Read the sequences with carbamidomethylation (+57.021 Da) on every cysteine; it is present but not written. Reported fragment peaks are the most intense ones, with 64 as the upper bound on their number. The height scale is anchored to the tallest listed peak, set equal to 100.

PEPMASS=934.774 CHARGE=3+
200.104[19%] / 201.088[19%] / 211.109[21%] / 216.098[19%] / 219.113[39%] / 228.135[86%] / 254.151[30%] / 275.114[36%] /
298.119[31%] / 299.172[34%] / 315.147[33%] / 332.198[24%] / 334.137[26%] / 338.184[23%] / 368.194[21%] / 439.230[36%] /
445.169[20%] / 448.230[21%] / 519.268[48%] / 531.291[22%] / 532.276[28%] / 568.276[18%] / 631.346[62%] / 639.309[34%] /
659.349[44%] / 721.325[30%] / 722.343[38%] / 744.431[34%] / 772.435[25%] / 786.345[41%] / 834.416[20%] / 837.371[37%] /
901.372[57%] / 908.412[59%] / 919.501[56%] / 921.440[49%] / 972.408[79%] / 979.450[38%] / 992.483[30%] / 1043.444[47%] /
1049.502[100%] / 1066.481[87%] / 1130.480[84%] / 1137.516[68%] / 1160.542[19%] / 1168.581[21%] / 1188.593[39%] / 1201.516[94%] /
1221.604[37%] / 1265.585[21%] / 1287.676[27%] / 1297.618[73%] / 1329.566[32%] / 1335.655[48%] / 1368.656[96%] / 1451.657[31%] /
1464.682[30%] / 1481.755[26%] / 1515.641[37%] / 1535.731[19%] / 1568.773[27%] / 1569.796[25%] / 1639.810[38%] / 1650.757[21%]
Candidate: LAFAEVLSNNEVWQASAADM(ox)AETYR, 99%
Molecular formula: C122H184N32O42S
Monoisotopic mass: 2801.2967 Da
Explained intensity: 46%
Cleavages seen: 17 of 24
Taxon: Chlamydomonas reinhardtii
Neutral mass: 2801.300 Da
Stretches of unproven order: L1-F3, A4-E5, S8-E11, Y24-R25
Fragment assignments: 1201.52 y11, 1066.48 y10-CH4SO, 1130.48 y10, 972.41 y8, 1137.52 y11-CH4SO, 631.35 b6, 908.41 y8-CH4SO, 901.37 y7, 1043.44 y9, 786.35 y6, 1188.59 b11, 979.45 y9-CH4SO, 722.34 y6-CH4SO, 837.37 y7-CH4SO, 1515.64 y13, 439.23 y3, 744.43 b7, 639.31 y5, 1329.57 y12, 1451.66 y13-CH4SO, 532.28 b5, 332.20 b3, 338.18 y2, 1265.59 y12-CH4SO, 445.17 int(SNNE), 568.28 y4

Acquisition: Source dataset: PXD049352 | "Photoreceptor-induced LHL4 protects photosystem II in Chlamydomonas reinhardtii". The analysed material came from Chlamydomonas reinhardtii. For digestion, trypsin was used. Data acquired on Orbitrap Exploris 480.